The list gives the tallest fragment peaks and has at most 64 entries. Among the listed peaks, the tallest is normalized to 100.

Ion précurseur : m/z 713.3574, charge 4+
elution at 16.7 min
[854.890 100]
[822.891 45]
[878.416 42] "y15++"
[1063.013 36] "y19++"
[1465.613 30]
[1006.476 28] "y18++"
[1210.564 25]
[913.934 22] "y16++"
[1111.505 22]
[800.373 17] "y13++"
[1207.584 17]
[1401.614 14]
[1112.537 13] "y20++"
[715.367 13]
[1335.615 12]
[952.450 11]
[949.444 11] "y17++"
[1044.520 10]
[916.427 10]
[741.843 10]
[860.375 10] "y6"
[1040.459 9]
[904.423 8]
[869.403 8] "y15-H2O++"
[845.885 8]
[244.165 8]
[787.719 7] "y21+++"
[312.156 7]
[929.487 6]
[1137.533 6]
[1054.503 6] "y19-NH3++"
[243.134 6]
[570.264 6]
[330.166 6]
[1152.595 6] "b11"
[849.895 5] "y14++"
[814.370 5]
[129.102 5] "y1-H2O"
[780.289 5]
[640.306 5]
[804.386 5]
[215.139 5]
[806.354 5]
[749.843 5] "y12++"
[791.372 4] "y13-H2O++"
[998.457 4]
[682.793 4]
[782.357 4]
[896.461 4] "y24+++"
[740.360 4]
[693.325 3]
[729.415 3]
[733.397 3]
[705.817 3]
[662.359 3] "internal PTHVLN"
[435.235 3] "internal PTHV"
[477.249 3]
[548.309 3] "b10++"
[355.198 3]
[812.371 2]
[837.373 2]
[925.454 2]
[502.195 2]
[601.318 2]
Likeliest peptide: YKPTHVLNAAGVTGRPNVDWC(cam)ETHK
Confidence in the match: 0.99
Alternatives: none
Mods: carbamidomethylation on C21 | Calculated monoisotopic mass: 2849.4031 Da | Precursor error: -0.9 ppm | From protein: RmlD-like substrate binding domain-containing protein (PPAR00522_LOCUS10480, A0A7S0YFU6) | Position in protein: 51-75 | Stretches of unproven order: K2-T4, G14-D19, W20-K25
Likely interfering peptide: LESVPEM(ox)QYDAEKEVEPK (3+, m/z 713.01): b2 243.134, y2 244.165, b3 330.166, y5 601.318, y6 729.415, y8 929.487, y9 1044.520, y10 1207.584

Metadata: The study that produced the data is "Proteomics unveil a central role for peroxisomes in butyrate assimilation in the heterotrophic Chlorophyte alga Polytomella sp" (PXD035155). The sample was prepared from Polytomella sp. SAG 198.80. Sample details: strain: SAG 198.80; material: cells; medium: HAP medium with acetate (1 gC/L); time: exponential growth phase. Peptides were produced with trypsin as the protease. MS used: Q Exactive HF.